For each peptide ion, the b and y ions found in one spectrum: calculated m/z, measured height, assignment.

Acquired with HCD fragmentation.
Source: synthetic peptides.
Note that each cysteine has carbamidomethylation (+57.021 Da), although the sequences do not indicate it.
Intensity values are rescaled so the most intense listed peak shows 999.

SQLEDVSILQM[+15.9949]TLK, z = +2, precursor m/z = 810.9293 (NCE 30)
147.113	70	y1
216.098	999	b2
260.197	30	y2
329.182	260	b3
361.245	50	y3
458.225	90	b4
508.280	100	y4
573.251	120	b5
636.339	180	y5
672.320	70	b6
749.423	320	y6
759.352	20	b7
862.507	150	y7
949.539	589	y8
1048.607	160	y9
1163.634	280	y10
1292.677	240	y11
1405.761	190	y12

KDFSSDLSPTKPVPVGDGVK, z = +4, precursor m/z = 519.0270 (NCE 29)
147.113	110	y1
244.129	30	b2
283.134	20	b5++
303.203	200	y3
336.190	370	y7++
340.648	20	b6++
391.198	60	b3
397.190	30	b7++
398.568	230	y12+++
418.230	20	y4
427.578	30	y13+++
440.706	180	b8++
475.251	410	y5
478.230	70	b4
498.298	190	y10++
548.822	60	y11++
565.262	40	b5
574.320	210	y6
597.348	959	y12++
603.804	30	b11++
640.864	470	y13++
652.330	60	b12++
671.372	579	y7
680.289	999	b6
701.864	150	b13++
770.441	20	y8
793.373	559	b7
828.436	20	b16++
867.493	719	y9
880.405	180	b8
995.588	40	y10
1078.505	50	b10
1096.636	20	y11

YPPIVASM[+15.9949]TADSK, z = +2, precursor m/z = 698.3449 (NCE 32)
147.113	50	y1
234.145	230	y2
261.123	420	b2
349.172	50	y3
358.176	90	b3
420.209	40	y4
471.260	70	b4
521.257	60	y5
568.287	160	y11++
570.329	50	b5
616.813	999	y12++
641.366	30	b6
668.292	40	y6
755.324	140	y7
826.361	240	y8
925.430	320	y9
1038.514	90	y10
1135.566	839	y11
1232.619	10	y12

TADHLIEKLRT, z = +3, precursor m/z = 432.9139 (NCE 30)
120.066	81	y1
173.092	343	b2
259.176	71	y4++
269.635	20	b5++
276.167	101	y2
288.119	30	b3
323.698	20	y5++
326.177	20	b6++
380.240	71	y6++
389.251	474	y3
425.178	172	b4
436.782	111	y7++
505.311	737	y8++
517.346	424	y4
538.262	242	b5
562.825	999	y9++
589.338	151	b10++
598.343	858	y10++
646.388	676	y5
651.346	91	b6
759.472	626	y6
780.389	30	b7
872.556	404	y7

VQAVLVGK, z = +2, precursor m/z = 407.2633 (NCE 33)
147.113	320	y1
204.134	999	y2
228.134	549	b2
258.181	20	y5++
299.171	350	b3
303.203	919	y3
398.240	40	b4
416.287	609	y4
511.324	50	b5
515.355	220	y5
586.392	879	y6
714.451	240	y7

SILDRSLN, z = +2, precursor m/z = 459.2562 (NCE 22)
133.061	130	y1
201.123	340	b2
314.207	30	b3
359.198	110	y6++
415.740	20	y7++
489.278	20	y4
585.336	20	b5
604.305	190	y5
672.367	20	b6
717.389	999	y6
785.452	170	b7

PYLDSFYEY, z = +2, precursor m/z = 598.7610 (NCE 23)
182.081	999	y1
311.124	120	y2
374.207	70	b3
474.187	70	y3
489.234	210	b4
576.266	90	b5
723.335	320	b6
886.398	350	b7
1015.441	529	b8

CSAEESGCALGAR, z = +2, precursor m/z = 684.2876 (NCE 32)
175.119	190	y1
248.070	410	b2
303.178	310	y3
319.107	450	b3
416.262	100	y4
448.150	190	b4
487.299	120	y5
577.192	40	b5
647.329	130	y6
704.351	430	y7
791.383	999	y8
920.425	869	y9
1049.468	569	y10
1120.505	559	y11
1207.537	90	y12

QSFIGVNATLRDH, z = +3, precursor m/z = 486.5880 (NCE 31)
156.077	839	y1
216.098	100	b2
270.648	20	y4++
271.104	100	y2
321.172	100	y5++
356.690	140	y6++
363.166	60	b3
413.712	509	y7++
427.205	150	y3
463.246	160	y8++
476.250	40	b4
491.757	999	y9++
533.272	50	b5
540.289	370	y4
548.299	240	y10++
621.833	70	y11++
641.337	589	y5
651.844	20	b12++
665.349	40	y12++
712.374	400	y6
746.383	40	b7
826.417	470	y7
925.485	30	y8
982.506	150	y9

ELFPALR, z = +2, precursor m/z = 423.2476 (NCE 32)
175.119	190	y1
228.650	320	y4++
243.134	120	b2
288.203	70	y2
302.184	30	y5++
359.240	190	y3
456.293	999	y4
603.361	360	y5
716.445	20	y6

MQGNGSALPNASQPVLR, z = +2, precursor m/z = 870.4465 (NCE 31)
175.119	60	y1
260.106	70	b2
484.324	100	y4
646.261	20	b7
699.415	40	y6
759.345	20	b8
770.452	50	y7
884.495	20	y8
981.548	999	y9
1094.632	160	y10
1165.669	130	y11
1252.701	60	y12
1309.722	100	y13
1423.765	40	y14
1480.787	150	y15

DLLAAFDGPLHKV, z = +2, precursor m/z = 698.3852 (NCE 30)
118.086	70	y1
229.118	999	b2
246.181	190	y2
342.202	739	b3
383.240	230	y3
413.239	380	b4
484.277	200	b5
492.269	140	y9++
527.788	290	y10++
584.330	290	y11++
593.377	60	y5
631.345	50	b6
640.872	100	y12++
650.398	460	y6
765.425	270	y7
912.494	639	y8
983.531	719	y9
1054.568	759	y10
1150.589	80	b11
1167.652	140	y11